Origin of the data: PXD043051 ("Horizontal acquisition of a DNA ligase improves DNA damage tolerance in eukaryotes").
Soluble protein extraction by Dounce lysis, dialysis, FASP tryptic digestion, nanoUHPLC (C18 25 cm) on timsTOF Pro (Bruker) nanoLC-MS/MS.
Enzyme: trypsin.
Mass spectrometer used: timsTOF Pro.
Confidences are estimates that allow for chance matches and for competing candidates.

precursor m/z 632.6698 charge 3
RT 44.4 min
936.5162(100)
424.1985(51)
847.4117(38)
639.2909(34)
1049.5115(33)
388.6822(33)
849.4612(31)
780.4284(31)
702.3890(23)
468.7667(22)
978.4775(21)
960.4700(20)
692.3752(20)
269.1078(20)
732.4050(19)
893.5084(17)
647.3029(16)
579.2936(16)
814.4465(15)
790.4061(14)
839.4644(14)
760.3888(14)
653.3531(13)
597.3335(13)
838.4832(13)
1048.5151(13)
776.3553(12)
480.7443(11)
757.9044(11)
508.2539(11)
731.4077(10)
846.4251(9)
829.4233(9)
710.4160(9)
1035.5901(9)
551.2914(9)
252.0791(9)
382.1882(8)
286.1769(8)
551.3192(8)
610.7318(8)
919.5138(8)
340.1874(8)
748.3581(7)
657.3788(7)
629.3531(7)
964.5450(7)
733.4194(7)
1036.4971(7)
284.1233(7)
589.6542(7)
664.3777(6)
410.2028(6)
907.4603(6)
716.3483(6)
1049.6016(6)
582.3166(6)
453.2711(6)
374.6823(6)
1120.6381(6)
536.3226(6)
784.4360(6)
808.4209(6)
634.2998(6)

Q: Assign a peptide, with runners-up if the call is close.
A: MHIAGEHAIPELLEAHK - firm

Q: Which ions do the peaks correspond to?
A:
y5: 597.3335
y6: 710.4160
y7: 839.4644
y8: 936.5162
y8^2: 468.7667
y9: 1049.6016
y10: 1120.6381
y11^2: 629.3531
y14^2: 757.9044
y15^2: 814.4465
b2: 269.1078
b3: 382.1882
b6: 639.2909
b7: 776.3553
b7^2: 388.6822
b8^2: 424.1985
b9: 960.4700
b9^2: 480.7443
a7: 748.3581
IPE internal: 340.1874
IPEL internal: 453.2711
PELLE internal: 582.3166
PELLEA internal: 653.3531